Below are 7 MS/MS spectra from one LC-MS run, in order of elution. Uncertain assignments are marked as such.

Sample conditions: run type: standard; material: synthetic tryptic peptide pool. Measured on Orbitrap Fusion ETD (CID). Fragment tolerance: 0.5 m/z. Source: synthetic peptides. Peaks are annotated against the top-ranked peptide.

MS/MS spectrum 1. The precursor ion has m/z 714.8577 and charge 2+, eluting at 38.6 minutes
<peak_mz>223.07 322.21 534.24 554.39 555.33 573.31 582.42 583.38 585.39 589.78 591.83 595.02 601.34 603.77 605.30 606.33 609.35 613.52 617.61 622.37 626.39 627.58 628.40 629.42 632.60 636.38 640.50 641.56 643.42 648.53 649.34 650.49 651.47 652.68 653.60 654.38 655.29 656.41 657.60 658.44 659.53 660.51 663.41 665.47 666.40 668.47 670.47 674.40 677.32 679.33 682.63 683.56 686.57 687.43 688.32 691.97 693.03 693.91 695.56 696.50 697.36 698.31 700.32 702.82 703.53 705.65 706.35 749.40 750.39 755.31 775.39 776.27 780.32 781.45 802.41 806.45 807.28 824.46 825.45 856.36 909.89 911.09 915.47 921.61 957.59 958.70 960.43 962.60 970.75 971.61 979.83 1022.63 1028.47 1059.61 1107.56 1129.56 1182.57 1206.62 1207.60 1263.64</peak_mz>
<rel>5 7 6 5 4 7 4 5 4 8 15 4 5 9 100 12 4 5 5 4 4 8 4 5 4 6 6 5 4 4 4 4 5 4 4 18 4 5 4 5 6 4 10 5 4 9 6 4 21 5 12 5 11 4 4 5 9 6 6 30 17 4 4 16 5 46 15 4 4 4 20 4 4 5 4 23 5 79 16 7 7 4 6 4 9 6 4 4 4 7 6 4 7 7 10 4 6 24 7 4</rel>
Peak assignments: 605.30 -> y6 | 824.46 -> b9 | 705.65 -> p-H2O^2 | 1206.62 -> b13 | 806.45 -> b9-H2O | 775.39 -> y8 | 654.38 -> b7 | 825.45 -> b9 iso1 | 606.33 -> y6 iso1 | 1107.56 -> b12 | 1028.47 -> y11 | 1207.60 -> b13 iso1 | 322.21 -> y3 | 636.38 -> b7-H2O | 223.07 -> y2 | 807.28 -> b9-H2O iso1 | 626.39 -> a7 | 1263.64 -> b14 | 700.32 -> y7-H2O | 921.61 -> b10 | 776.27 -> y8 iso1 | 555.33 -> b6 | 1129.56 -> y12 | 655.29 -> b7 iso1
Best candidate: IGETGPVGLPGEVGM(+15.99)
P(correct): 0.99
Lower-ranked matches: none

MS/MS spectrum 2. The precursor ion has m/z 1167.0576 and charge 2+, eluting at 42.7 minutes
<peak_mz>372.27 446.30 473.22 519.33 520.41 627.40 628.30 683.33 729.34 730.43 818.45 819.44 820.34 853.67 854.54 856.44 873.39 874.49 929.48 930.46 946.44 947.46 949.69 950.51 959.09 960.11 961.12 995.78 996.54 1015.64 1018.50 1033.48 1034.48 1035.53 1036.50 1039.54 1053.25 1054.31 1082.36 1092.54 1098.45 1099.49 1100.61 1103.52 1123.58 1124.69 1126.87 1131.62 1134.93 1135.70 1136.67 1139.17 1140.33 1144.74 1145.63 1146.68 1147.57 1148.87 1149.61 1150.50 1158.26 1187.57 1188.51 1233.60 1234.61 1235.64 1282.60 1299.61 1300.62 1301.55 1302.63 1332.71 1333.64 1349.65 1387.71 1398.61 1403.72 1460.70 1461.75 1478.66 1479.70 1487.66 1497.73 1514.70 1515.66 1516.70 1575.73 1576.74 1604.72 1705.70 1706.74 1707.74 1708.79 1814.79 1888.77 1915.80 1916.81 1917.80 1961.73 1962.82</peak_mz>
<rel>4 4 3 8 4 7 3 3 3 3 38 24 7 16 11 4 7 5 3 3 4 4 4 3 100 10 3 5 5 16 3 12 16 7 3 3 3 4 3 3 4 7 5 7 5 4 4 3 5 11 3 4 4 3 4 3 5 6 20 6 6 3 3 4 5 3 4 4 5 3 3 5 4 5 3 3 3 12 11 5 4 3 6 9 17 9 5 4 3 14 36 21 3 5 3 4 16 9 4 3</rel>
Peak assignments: 1034.48 -> y9 | 1460.70 -> y14 | 1461.75 -> y14 iso1 | 1035.53 -> y9 iso1 | 873.39 -> b8 | 1147.57 -> y10 | 1814.79 -> y17-H2O | 1332.71 -> y12 | 1575.73 -> y15 | 1299.61 -> b13 | 446.30 -> y4 | 1333.64 -> y12 iso1 | 1282.60 -> b13-NH3 | 1576.74 -> y15 iso1 | 930.46 -> b9 | 473.22 -> a5 | 1403.72 -> y13
Best candidate: NLDASKEN(+0.98)GAGQIC(+57.02)ELADALSR
P(correct): 0.85
Lower-ranked matches: none

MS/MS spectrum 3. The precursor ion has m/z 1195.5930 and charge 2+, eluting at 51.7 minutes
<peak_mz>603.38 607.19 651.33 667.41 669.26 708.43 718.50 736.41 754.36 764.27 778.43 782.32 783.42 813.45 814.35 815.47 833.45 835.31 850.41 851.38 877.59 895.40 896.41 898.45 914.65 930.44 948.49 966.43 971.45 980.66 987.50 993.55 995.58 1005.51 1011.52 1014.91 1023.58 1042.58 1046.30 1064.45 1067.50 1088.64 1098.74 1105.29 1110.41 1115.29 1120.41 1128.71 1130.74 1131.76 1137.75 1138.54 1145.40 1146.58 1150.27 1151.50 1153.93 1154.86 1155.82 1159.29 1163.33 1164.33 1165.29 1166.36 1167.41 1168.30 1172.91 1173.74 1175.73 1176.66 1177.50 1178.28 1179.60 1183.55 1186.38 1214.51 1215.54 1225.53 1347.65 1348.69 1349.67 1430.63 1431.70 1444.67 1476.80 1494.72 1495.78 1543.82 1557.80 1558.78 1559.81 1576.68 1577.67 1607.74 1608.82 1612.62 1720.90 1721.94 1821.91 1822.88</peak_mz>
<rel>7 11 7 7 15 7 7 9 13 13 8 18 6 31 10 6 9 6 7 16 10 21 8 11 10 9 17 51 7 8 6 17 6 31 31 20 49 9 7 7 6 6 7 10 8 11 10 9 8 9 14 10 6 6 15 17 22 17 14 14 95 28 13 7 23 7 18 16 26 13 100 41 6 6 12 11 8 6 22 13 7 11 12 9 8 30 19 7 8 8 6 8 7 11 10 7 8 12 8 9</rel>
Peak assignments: 1023.58 -> y18^2 | 1011.52 -> y9-NH3 | 813.45 -> y7 | 1494.72 -> y13 | 1175.73 -> y10 | 1347.65 -> y12 | 895.40 -> b8 | 1495.78 -> y13 iso1 | 782.32 -> b7 | 669.26 -> b6 | 1137.75 -> y20^2 | 764.27 -> b7-H2O | 1176.66 -> y10 iso1 | 1348.69 -> y12 iso1 | 754.36 -> a7 | 1607.74 -> y14 | 1214.51 -> b11 | 814.35 -> y7 iso1 | 1608.82 -> y14 iso1 | 1822.88 -> y16 iso1 | 1042.58 -> b9 | 1720.90 -> y15 | 896.41 -> b8 iso1 | 1821.91 -> y16 | 1576.68 -> b14 | 1215.54 -> b11 iso1 | 603.38 -> y5 | 651.33 -> b6-H2O | 1577.67 -> b14 iso1 | 783.42 -> b7 iso1
Best candidate: DLDSHTLIM(+15.99)GDFNTPLSILDR selected as M+1
P(correct): 0.99
Lower-ranked matches: none

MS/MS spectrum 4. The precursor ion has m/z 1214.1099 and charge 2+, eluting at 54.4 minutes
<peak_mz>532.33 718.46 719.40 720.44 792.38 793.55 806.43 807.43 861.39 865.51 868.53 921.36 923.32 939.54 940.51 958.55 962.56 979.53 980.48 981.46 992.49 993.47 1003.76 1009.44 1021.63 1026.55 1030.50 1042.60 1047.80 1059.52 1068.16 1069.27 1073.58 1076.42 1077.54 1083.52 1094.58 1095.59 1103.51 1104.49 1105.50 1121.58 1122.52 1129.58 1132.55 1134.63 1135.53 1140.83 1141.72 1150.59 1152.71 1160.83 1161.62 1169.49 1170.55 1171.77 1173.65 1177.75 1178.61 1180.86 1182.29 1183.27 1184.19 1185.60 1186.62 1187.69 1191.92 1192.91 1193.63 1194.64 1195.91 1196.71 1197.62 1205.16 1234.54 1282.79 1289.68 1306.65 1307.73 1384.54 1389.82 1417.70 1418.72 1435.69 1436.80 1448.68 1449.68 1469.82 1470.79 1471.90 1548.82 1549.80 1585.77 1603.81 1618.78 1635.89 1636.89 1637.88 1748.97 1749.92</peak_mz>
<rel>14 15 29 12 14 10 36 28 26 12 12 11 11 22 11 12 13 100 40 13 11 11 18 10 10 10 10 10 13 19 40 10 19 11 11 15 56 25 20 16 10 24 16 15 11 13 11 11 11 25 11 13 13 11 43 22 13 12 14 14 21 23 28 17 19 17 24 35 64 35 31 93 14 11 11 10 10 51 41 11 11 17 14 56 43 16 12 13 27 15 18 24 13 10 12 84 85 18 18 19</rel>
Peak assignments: 979.53 -> y8 | 1636.89 -> y14 iso1 | 1635.89 -> y14 | 1193.63 -> y10 | 1435.69 -> y12 | 1094.58 -> y9 | 1306.65 -> y11 | 1436.80 -> y12 iso1 | 1307.73 -> y11 iso1 | 1068.16 -> y18^2 | 980.48 -> y8 iso1 | 1194.64 -> y10 iso1 | 861.39 -> b7-H2O | 1095.59 -> y9 iso1 | 1121.58 -> b9 | 939.54 -> y16^2 | 1103.51 -> b9-H2O | 1749.92 -> y15 iso1 | 1548.82 -> y13 | 1003.76 -> y17^2 | 1748.97 -> y15 | 1417.70 -> y12-H2O | 1448.68 -> b12 | 1122.52 -> b9 iso1 | 718.46 -> y6 | 792.38 -> b6 | 532.33 -> y5 | 1449.68 -> b12 iso1 | 865.51 -> y7 | 1205.16 -> p-H2O^2 | 992.49 -> b8 | 1234.54 -> b10 | 1289.68 -> y11-NH3
Best candidate: YEEQEISLEIVDNFWGKVTK
P(correct): 0.99
Lower-ranked matches: none

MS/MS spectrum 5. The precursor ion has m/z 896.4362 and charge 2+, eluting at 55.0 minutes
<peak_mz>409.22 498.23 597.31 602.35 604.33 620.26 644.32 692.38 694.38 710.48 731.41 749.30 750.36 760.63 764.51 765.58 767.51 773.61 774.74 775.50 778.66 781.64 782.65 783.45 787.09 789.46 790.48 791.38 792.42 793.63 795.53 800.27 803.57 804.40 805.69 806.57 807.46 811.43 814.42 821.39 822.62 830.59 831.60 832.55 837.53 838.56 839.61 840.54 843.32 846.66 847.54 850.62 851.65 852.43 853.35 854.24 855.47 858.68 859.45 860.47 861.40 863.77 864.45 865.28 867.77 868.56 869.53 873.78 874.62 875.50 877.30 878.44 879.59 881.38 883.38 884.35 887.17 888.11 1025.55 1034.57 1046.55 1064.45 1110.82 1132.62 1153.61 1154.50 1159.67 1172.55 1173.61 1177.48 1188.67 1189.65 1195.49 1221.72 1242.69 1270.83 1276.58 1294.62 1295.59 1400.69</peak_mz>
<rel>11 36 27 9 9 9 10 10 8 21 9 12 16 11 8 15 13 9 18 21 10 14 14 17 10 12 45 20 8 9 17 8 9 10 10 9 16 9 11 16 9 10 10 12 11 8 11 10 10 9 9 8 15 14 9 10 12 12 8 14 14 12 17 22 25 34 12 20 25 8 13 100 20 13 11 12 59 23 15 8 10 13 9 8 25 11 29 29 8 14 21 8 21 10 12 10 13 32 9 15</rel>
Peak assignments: 878.44 -> y8-H2O or b7-H2O | 887.17 -> p-H2O^2 | 498.23 -> y5 | 1294.62 -> b10 | 1172.55 -> y10 | 597.31 -> y6 | 1195.49 -> b9 | 710.48 -> y7 | 1400.69 -> y12 | 1025.55 -> y9 | 1177.48 -> b9-H2O | 1064.45 -> b8-H2O | 1276.58 -> b10-H2O | 749.30 -> b6-H2O | 620.26 -> b5 | 1295.59 -> b10 iso1 | 602.35 -> b5-H2O | 1173.61 -> y10 iso1
Best candidate: EYVDIM(+15.99)EWLVGTHLA
P(correct): 0.99
Lower-ranked matches: none

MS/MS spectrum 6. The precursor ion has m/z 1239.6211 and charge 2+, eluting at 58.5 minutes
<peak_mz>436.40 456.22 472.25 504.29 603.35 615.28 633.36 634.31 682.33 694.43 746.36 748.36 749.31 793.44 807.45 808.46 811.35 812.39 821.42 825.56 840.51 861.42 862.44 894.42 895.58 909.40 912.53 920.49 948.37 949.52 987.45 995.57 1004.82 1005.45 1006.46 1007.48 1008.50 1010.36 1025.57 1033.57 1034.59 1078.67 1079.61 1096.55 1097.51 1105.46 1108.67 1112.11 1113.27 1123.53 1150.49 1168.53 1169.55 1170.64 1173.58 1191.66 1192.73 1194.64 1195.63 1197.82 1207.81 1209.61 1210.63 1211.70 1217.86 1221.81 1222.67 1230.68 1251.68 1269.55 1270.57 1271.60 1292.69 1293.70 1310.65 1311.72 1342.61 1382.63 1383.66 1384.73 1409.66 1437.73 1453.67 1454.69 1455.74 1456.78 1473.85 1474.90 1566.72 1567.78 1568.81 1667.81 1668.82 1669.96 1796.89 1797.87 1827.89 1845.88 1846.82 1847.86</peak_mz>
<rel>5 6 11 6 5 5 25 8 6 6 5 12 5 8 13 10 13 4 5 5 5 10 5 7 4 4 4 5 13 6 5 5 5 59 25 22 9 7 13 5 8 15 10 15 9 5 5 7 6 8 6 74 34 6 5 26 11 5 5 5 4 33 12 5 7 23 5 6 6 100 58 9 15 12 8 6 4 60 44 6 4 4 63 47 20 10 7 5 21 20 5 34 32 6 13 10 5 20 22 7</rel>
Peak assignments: 1269.55 -> y11 | 1168.53 -> y10 | 1453.67 -> y13 | 1382.63 -> y12 | 1005.45 -> y9 | 1270.57 -> y11 iso1 | 1454.69 -> y13 iso1 | 1383.66 -> y12 iso1 | 1667.81 -> y15 | 1169.55 -> y10 iso1 | 1209.61 -> b11 | 1668.82 -> y15 iso1 | 1191.66 -> b11-H2O | 633.36 -> y5 | 1006.46 -> y9 iso1 | 1846.82 -> b17 iso1 | 1566.72 -> y14 | 1845.88 -> b17 | 1567.78 -> y14 iso1 | 1078.67 -> b10-H2O | 1292.69 -> b12-H2O | 1096.55 -> b10 | 948.37 -> y8 | 1025.57 -> b9 | 811.35 -> b7 | 1796.89 -> y16 | 1293.70 -> b12-H2O iso1 | 1210.63 -> b11 iso1 | 748.36 -> y6 | 472.25 -> b4 | 1192.73 -> b11-H2O iso1 | 861.42 -> y7 | 1797.87 -> y16 iso1 | 1097.51 -> b10 iso1 | 1310.65 -> b12 | 793.44 -> b7-H2O | 634.31 -> y5 iso1 | 894.42 -> b8-H2O | 1473.85 -> b13 | 504.29 -> y4 | 949.52 -> y8 iso1 | 1150.49 -> y10-H2O | 682.33 -> b6 | 1311.72 -> b12 iso1 | 1230.68 -> p-H2O^2 | 615.28 -> y5-H2O | 1474.90 -> b13 iso1 | 749.31 -> y6 iso1 | 987.45 -> y9-H2O | 1827.89 -> b17-H2O | 862.44 -> y7 iso1 | 812.39 -> b7 iso1 | 912.53 -> b8 | 895.58 -> b8-H2O iso1
Best candidate: C(+39.99)LKSPLETLALTYGSLDEEDLK
P(correct): 0.70
Lower-ranked matches: none

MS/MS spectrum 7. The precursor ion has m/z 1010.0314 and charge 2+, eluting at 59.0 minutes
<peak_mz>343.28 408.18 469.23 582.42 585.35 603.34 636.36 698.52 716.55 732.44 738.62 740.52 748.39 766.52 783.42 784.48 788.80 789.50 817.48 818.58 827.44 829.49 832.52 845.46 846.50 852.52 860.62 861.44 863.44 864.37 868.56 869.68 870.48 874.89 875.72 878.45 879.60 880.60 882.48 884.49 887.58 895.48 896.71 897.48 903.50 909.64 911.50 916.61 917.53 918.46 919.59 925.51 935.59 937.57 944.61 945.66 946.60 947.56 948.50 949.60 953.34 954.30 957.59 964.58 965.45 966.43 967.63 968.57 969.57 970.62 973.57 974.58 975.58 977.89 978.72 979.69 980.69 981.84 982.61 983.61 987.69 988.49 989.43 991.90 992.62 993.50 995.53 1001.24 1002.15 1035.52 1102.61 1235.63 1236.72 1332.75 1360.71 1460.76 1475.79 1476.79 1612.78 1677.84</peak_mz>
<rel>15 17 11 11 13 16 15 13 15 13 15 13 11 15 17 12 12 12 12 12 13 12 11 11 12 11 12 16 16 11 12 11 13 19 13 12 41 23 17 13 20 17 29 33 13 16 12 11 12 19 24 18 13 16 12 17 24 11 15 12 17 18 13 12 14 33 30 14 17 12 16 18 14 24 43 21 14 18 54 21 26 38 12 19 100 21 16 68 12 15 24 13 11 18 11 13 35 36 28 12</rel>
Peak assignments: 1001.24 -> p-H2O^2 | 988.49 -> b9 | 1476.79 -> y13 iso1 | 1475.79 -> y13 | 1102.61 -> y10 | 918.46 -> y8 | 603.34 -> y5 | 738.62 -> y13^2 | 716.55 -> y6 | 343.28 -> y3 | 903.50 -> y16^2 | 585.35 -> y5-H2O | 698.52 -> y6-H2O | 989.43 -> b9 iso1 | 817.48 -> y7 | 1360.71 -> y12-H2O
Best candidate: VNDNTPEM(+15.99)AITTLFLPVK
P(correct): 0.90
Lower-ranked matches: none